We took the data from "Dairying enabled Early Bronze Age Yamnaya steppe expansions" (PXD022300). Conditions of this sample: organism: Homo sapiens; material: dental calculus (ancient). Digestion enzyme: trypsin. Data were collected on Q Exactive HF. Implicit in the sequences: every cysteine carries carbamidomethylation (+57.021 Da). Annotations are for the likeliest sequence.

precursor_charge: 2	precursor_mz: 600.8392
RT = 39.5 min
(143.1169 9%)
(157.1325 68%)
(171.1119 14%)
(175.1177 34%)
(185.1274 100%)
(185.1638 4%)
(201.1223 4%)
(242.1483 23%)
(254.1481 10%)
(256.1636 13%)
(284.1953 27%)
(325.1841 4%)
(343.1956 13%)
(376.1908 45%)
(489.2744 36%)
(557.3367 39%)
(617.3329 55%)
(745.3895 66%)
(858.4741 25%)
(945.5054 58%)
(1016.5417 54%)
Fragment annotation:
  175.1177 y1
  376.1908 y4
  489.2744 y5
  617.3329 y6
  745.3895 y7
  858.4741 y8
  945.5054 y9
  1016.5417 y10
  185.1274 b2
  256.1636 b3
  343.1956 b4
  325.1841 b4-H2O
  157.1325 a2
  201.1223 internal-SL
  242.1483 internal-LQ
Proposed sequence: ALASLQQISGGR
Reliability: 0.99
Calculated mass: 1199.6622 Da
Backbone bonds with an ion: 8 of 11
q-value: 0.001
Order not shown by the fragments: A1-L2, S9-G11